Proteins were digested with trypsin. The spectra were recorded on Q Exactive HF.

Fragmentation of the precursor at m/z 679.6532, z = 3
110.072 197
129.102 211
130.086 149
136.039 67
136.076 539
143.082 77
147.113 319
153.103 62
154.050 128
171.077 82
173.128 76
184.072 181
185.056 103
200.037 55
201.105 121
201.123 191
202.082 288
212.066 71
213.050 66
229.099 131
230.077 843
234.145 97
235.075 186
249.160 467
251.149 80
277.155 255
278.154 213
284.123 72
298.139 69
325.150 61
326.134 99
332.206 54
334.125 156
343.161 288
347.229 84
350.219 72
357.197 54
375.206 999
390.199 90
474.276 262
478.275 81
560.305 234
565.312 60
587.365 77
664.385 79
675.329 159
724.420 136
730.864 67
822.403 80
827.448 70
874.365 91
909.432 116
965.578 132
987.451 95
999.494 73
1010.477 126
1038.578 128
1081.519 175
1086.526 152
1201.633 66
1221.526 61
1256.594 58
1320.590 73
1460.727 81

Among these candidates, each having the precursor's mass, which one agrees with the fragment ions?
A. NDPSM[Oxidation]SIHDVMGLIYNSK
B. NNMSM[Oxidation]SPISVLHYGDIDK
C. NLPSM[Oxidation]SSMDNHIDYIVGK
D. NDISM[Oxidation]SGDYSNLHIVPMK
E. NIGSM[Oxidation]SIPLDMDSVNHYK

It is D, NDISM[Oxidation]SGDYSNLHIVPMK.

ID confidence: 0.99
Fragment matches:
- 110.072: Imm-H
- 129.102: y1-H2O
- 130.086: y1-NH3
- 136.076: Imm-Y
- 147.113: y1
- 173.128: internal-IS-CO
- 201.105: internal-PM-CO
- 201.123: internal-IS
- 202.082: a2
- 212.066: b2-H2O
- 213.050: b2-NH3
- 229.099: internal-PM
- 230.077: b2
- 235.075: internal-SM[Oxidation]
- 251.149: internal-LH
- 278.154: y2
- 325.150: b3-H2O
- 326.134: b3-NH3
- 343.161: b3
- 350.219: internal-HIV
- 357.197: y3-H2O
- 375.206: y3
- 474.276: y4
- 478.275: internal-NLHI
- 587.365: y5
- 724.420: y6
- 730.864: y13^2
- 1038.578: y9
- 1201.633: y10
- 1460.727: y13